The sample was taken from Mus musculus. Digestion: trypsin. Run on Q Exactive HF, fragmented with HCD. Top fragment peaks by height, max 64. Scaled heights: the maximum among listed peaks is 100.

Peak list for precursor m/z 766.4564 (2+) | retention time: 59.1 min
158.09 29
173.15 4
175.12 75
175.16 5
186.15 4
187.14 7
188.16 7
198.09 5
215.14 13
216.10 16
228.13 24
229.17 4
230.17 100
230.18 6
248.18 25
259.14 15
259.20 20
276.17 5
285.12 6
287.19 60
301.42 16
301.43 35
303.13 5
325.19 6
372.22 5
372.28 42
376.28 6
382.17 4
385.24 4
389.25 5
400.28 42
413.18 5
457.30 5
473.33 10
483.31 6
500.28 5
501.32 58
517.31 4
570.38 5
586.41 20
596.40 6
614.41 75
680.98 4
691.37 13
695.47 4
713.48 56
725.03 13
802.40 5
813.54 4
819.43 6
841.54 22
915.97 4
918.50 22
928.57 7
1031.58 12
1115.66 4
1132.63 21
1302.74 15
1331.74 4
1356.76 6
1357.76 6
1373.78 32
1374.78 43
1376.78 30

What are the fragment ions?
175.12 y1 +R, 276.17 y2 +T, 389.25 y3 +L, 517.31 y4 +Q, 691.37 y6 +SS, 819.43 y7 +Q, 918.50 y8 +V, 1031.58 y9 +I, 1132.63 y10 +T, 287.19 b1 +(tmt)-G, 400.28 b2 +I, 501.32 b3 +T, 614.41 b4 +I, 713.48 b5 +V, 841.54 b6 +Q, 928.57 b7 +S, 158.09 y1-NH3, 259.14 y2-NH3, 372.22 y3-NH3, 500.28 y4-NH3, 802.40 y7-NH3, 483.31 b3-H2O, 596.40 b4-H2O, 695.47 b5-H2O, 259.20 a1, 372.28 a2, 473.33 a3, 586.41 a4, 813.54 a6, 187.14 int(IT-CO), 198.09 int(QS-H2O), 215.14 int(IT), 216.10 int(QS), 228.13 int(VQ), 285.12 int(QSS-H2O), 303.13 int(QSS), 230.17 intact tag

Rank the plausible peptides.
(tmt)-GITIVQSSQLTR, very strong

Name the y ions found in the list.
y1, y2, y3, y4, y6, y7, y8, y9 and y10.